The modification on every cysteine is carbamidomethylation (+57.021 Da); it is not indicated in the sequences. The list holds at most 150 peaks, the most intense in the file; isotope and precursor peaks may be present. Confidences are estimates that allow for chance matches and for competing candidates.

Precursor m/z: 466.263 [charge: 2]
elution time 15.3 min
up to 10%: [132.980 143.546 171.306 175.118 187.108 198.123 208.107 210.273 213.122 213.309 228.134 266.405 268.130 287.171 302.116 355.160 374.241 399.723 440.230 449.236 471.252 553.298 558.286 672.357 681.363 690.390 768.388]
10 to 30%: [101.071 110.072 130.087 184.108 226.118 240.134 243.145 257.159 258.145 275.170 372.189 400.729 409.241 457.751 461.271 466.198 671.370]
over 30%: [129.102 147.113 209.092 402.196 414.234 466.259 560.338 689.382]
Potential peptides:
1. NKEVSVQK, probability 0.99
Chemical formula: C39H70N12O14 | Theoretical neutral mass: 930.5134 Da | Matched intensity: 65% | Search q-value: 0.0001 | From protein: T-cell surface glycoprotein CD4 (Cd4, P06332) | Residues: 260-267 | Precursor neutral mass: 930.511 Da | Order not fixed by the main ion series: none
Marked peaks:
101.071	imm. Q
129.102	y_1-H2O
130.087	y_1-NH3
147.113	y_1
187.108	internal VS
226.118	b_2-NH3
228.134	internal VQ
243.145	b_2
257.159	y_2-H2O
258.145	y_2-NH3
275.170	y_2
355.160	b_3-NH3
372.189	b_3
374.241	y_3
400.729	y_7-NH3^2
409.241	y_7^2
414.234	internal VSVQ
457.751	precursor-NH3^2
461.271	y_4
471.252	b_4
558.286	b_5
560.338	y_5
671.370	y_6-H2O
672.357	y_6-NH3
689.382	y_6
690.390	y_6 iso1
768.388	b_7-NH3

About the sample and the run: The material is from Mus musculus. Membrane preparations extracted with 100 mM Na2CO3 pH 11, pellets solubilized in ComplexioLyte91, short SDS-PAGE, in-gel tryptic digestion; nanoLC C18 reversed-phase, LTQ Orbitrap XL (also Q Exactive HF-X), label-free quantification. Sample conditions: genotype: wild type; material: spleen; extract: integral membrane fraction (carbonate-extracted); time: adult. The sample was digested using trypsin.